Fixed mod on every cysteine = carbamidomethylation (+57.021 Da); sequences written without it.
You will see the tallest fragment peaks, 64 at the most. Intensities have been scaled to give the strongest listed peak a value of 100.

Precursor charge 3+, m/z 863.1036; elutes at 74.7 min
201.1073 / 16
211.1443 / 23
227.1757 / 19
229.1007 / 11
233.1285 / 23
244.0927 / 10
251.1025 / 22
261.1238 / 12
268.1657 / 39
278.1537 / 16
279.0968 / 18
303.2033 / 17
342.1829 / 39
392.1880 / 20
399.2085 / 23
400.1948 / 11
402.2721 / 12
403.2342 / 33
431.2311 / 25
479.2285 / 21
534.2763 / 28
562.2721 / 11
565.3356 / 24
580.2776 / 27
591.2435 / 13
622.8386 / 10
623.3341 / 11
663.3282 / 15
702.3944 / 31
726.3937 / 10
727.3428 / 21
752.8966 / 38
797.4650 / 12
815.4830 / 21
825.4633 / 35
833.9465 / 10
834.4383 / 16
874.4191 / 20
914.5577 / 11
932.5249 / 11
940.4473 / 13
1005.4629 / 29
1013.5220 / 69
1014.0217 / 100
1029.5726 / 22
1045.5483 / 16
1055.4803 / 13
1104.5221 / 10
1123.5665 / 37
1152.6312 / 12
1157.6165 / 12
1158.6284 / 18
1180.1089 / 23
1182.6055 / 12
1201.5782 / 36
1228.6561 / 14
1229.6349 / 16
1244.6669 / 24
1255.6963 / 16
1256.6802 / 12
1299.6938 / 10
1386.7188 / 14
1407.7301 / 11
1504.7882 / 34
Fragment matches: 201.11 = a2, 229.10 = b2, 261.12 = y2-NH3, 268.17 = int. PLG, 278.15 = y2, 342.18 = b3, 399.21 = b4, 431.23 = int. PLGY, 479.23 = y4, 534.28 = a5, 562.27 = b5, 580.28 = y5, 726.39 = int. PFDRPI, 727.34 = y6, 833.95 = y14 2+, 874.42 = y7, 1005.46 = y8, 1013.52 = y17 2+, 1014.02 = y17 2+ isotope, 1104.52 = y9, 1123.57 = y19 2+, 1180.11 = y20 2+, 1201.58 = y10, 1386.72 = b12
Proposed peptides: {"MPLGYPFDRPIVPVMFFTSNMK": 0.99}
Mass error: +2.0 ppm
Protein match: Basic juvenile hormone-suppressible protein 2-like (LOC113516016, A0A6J1WMG8)
Location: 673-694
Organism: Galleria mellonella
Precursor neutral mass: 2586.289 Da
Stretches of unproven order: M1-P2, P6-D8, R9-V12, S19-N20, M21-K22

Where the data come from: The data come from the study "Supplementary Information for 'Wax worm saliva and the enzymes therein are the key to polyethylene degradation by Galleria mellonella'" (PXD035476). The analysed material came from Galleria mellonella. Conditions of this sample: material: saliva; time: larva; medium: beeswax. The protease here was trypsin. The spectra were recorded on Q Exactive HF.